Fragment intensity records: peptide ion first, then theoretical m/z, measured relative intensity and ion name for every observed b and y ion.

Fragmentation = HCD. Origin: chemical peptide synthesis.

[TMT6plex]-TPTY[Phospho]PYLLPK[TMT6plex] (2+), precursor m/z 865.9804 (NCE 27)
1400.743: 16 [y9]; 1258.632: 23 [b8]; 1145.548: 9 [b7]; 1032.464: 3 [b6]; 959.613: 16 [y6]
862.560: 1 [y5]; 772.348: 14 [b4]; 700.875: 17 [y9²⁺]; 699.497: 5 [y4]; 586.413: 21 [y3]
529.318: 3 [b3]; 473.328: 100 [y2]; 376.276: 6 [y1]; 331.218: 75 [b1]

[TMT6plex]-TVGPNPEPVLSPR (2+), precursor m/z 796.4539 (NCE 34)
1320.736: 2 [b11]; 1261.690: 26 [y12]; 1233.704: 3 [b10]; 1162.621: 51 [y11]; 1120.620: 8 [b9]
1105.600: 25 [y10]; 1021.552: 3 [b8]; 1008.547: 6 [y9]; 924.499: 42 [b7]; 894.504: 40 [y8]
797.452: 35 [y7]; 795.456: 3 [b6]; 698.403: 77 [b5]; 668.409: 95 [y6]; 584.361: 2 [b4]
571.356: 2 [y5]; 487.308: 46 [b3]; 472.288: 11 [y4]; 430.286: 53 [b2]; 359.204: 14 [y3]
331.218: 100 [b1]; 272.172: 28 [y2]; 175.119: 19 [y1]

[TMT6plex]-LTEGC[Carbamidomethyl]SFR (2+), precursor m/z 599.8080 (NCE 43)
877.429: 9 [b6]; 856.362: 16 [y7]; 790.397: 18 [b5]; 755.314: 7 [y6]; 630.366: 34 [b4]
626.271: 37 [y5]; 573.345: 33 [b3]; 569.250: 2 [y4]; 444.302: 28 [b2]; 409.219: 9 [y3]
343.254: 39 [b1]; 322.187: 17 [y2]; 175.119: 100 [y1]

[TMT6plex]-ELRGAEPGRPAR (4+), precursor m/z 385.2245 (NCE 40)
653.384: 5 [y6]; 520.290: 8 [b8²⁺]; 491.780: 5 [b7²⁺]; 472.297: 16 [b2]; 455.746: 30 [y9²⁺]
443.253: 32 [b6²⁺]; 427.236: 6 [y8²⁺]; 399.230: 4 [b9³⁺]; 393.895: 11 [y11³⁺]; 391.717: 4 [y7²⁺]
378.732: 28 [b5²⁺]; 359.213: 72 [b1]; 343.209: 96 [y3]; 327.196: 98 [y6²⁺]; 314.703: 12 [b3²⁺]
278.669: 7 [y5²⁺]; 250.159: 4 [y4²⁺]; 246.156: 17 [y2]; 175.119: 100 [y1]; 172.108: 22 [y3²⁺]

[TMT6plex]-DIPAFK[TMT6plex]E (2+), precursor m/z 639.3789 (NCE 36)
933.561: 13 [y6]; 820.477: 71 [y5]; 773.440: 6 [b5]; 723.424: 7 [y4]; 652.387: 12 [y3]
626.371: 10 [b4]; 565.852: 13 [b6²⁺]; 555.334: 4 [b3]; 505.318: 14 [y2]; 458.281: 56 [b2]
410.742: 3 [y5²⁺]; 345.197: 100 [b1]

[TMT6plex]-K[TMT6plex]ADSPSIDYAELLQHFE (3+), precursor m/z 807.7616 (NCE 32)
1272.720: 2 [b8]; 1264.584: 2 [y10]; 1157.693: 1 [b7]; 1149.557: 2 [y9]; 1044.609: 1 [b6]
995.549: 12 [b14²⁺]; 986.494: 2 [y8]; 931.519: 12 [b13²⁺]; 915.457: 2 [y7]; 874.977: 43 [b12²⁺]
860.524: 3 [b4]; 818.435: 100 [b11²⁺]; 786.414: 3 [y6]; 773.492: 8 [b3]; 753.914: 33 [b10²⁺]
718.395: 26 [b9²⁺]; 673.330: 5 [y5]; 636.864: 58 [b8²⁺]; 587.428: 2 [b1]; 579.350: 10 [b7²⁺]
560.246: 5 [y4]; 522.808: 14 [b6²⁺]; 432.188: 46 [y3]; 430.766: 11 [b4²⁺]; 387.250: 68 [b3²⁺]
329.736: 1 [b2²⁺]; 295.129: 10 [y2]; 294.218: 2 [b1²⁺]

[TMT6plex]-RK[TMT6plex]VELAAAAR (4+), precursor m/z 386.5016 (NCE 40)
800.462: 7 [y8]; 701.394: 11 [y7]; 649.421: 4 [b8²⁺]; 613.903: 19 [b7²⁺]; 578.384: 38 [b6²⁺]
572.352: 29 [y6]; 542.866: 24 [b5²⁺]; 486.324: 59 [b4²⁺]; 459.267: 86 [y5]; 433.283: 6 [b8³⁺]
421.802: 4 [b3²⁺]; 409.604: 18 [b7³⁺]; 388.230: 100 [y4]; 385.925: 26 [b6³⁺]; 372.268: 6 [b2²⁺]
362.246: 15 [b5³⁺]; 324.552: 85 [b4³⁺]; 317.193: 67 [y3]; 281.537: 11 [b3³⁺]; 248.515: 11 [b2³⁺]
246.156: 26 [y2]; 193.639: 9 [b1²⁺]; 175.119: 99 [y1]

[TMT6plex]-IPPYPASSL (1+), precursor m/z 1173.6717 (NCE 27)
1042.577: 1 [b8]; 955.545: 2 [b7]; 868.513: 1 [b6]; 831.425: 100 [y8]; 734.372: 2 [y7]
700.423: 10 [b4]; 637.319: 2 [y6]; 474.256: 4 [y5]; 440.307: 3 [b2]; 343.254: 12 [b1]

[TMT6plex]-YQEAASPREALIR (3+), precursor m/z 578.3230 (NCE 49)
1261.637: 2 [b9]; 879.441: 8 [b6]; 792.409: 10 [b5]; 721.372: 30 [b4]; 666.841: 5 [b10²⁺]
650.335: 61 [b3]; 631.322: 9 [b9²⁺]; 601.367: 17 [y5]; 566.801: 7 [b8²⁺]; 542.317: 4 [y10²⁺]
521.292: 50 [b2]; 472.324: 23 [y4]; 471.280: 2 [y8²⁺]; 427.764: 5 [y7²⁺]; 401.287: 6 [y3]
393.234: 42 [b1]; 288.203: 8 [y2]; 175.119: 100 [y1]

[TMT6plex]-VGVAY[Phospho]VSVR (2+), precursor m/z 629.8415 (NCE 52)
799.395: 12 [b5]; 774.355: 2 [y6]; 703.317: 2 [y5]; 556.366: 73 [b4]; 485.328: 63 [b3]
460.288: 6 [y4]; 386.260: 51 [b2]; 361.219: 12 [y3]; 329.239: 29 [b1]; 274.187: 17 [y2]
175.119: 100 [y1]

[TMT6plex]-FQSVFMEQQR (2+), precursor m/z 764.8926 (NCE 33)
1226.608: 15 [b8]; 1152.547: 54 [y9]; 1098.549: 51 [b7]; 1024.488: 50 [y8]; 969.507: 51 [b6]
937.456: 23 [y7]; 838.466: 88 [b5]; 691.398: 83 [b4]; 592.329: 59 [b3]; 560.279: 13 [y4]
505.297: 65 [b2]; 431.236: 73 [y3]; 377.239: 85 [b1]; 175.119: 100 [y1]

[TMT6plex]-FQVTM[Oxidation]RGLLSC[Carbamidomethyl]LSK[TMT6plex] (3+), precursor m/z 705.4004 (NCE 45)
1737.955: 17 [y13]; 1538.802: 6 [b11]; 1106.644: 18 [y8]; 936.539: 22 [y6]; 852.449: 3 [b5]
823.455: 55 [y5]; 805.452: 15 [y12²⁺]; 736.422: 31 [y4]; 705.413: 50 [b4]; 631.876: 7 [y9²⁺]
604.366: 51 [b3]; 576.392: 59 [y3]; 505.297: 100 [b2]; 463.308: 86 [y2]; 377.239: 76 [b1]
376.276: 68 [y1]

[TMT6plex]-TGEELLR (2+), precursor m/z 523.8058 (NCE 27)
872.493: 56 [b6]; 759.409: 63 [b5]; 716.394: 14 [y6]; 646.325: 59 [b4]; 530.330: 33 [y4]
517.282: 38 [b3]; 401.287: 55 [y3]; 331.218: 13 [b1]; 175.119: 100 [y1]

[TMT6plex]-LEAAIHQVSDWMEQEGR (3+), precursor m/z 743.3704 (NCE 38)
1364.590: 7 [y11]; 1236.531: 24 [y10]; 1137.463: 38 [y9]; 1050.431: 9 [y8]; 935.404: 33 [y7]
864.514: 13 [b6]; 751.328: 8 [y12²⁺]; 749.325: 14 [y6]; 727.455: 100 [b5]; 647.354: 13 [b10²⁺]
618.284: 11 [y5]; 614.371: 87 [b4]; 546.324: 8 [b8²⁺]; 543.334: 19 [b3]; 496.790: 43 [b7²⁺]
489.242: 10 [y4]; 472.297: 9 [b2]; 432.761: 35 [b6²⁺]; 343.254: 8 [b1]; 232.140: 15 [y2]
175.119: 8 [y1]